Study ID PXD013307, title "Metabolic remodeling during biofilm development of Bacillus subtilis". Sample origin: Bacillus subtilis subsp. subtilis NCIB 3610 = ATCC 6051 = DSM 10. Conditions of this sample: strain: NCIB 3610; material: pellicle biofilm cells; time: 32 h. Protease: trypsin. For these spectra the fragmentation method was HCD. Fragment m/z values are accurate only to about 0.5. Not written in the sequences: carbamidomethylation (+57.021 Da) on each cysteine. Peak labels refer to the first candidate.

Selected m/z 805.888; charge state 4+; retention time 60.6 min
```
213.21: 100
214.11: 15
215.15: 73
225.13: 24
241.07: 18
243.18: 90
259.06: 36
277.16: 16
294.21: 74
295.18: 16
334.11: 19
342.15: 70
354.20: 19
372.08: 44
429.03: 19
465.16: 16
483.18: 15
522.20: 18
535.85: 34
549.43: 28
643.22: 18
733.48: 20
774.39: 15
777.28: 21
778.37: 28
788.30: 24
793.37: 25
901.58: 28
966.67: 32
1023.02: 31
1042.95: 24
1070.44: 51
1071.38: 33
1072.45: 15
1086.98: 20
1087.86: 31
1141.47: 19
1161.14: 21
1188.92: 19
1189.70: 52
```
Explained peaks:
213.21 → b2
277.16 → y2-NH3
294.21 → y2
342.15 → b3
522.20 → y4
535.85 → y9 2+
774.39 → y20 3+
788.30 → y6
793.37 → y21 3+
901.58 → y16 2+ or b8
1070.44 → y9
1071.38 → y9 isotope
1086.98 → y19 2+
1141.47 → y10
1188.92 → y21 2+
Candidates: {"VLELEEMGFEIEASHHEVAPGQHEIDFK": "probable, 90%"}
Molecular formula: C143H214N36O47S
Bonds covered: 10 of 27
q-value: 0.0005
Protein match: Glutamine synthetase (glnA, P12425)
Taxon: Bacillus subtilis
Observed mass: 3219.523 Da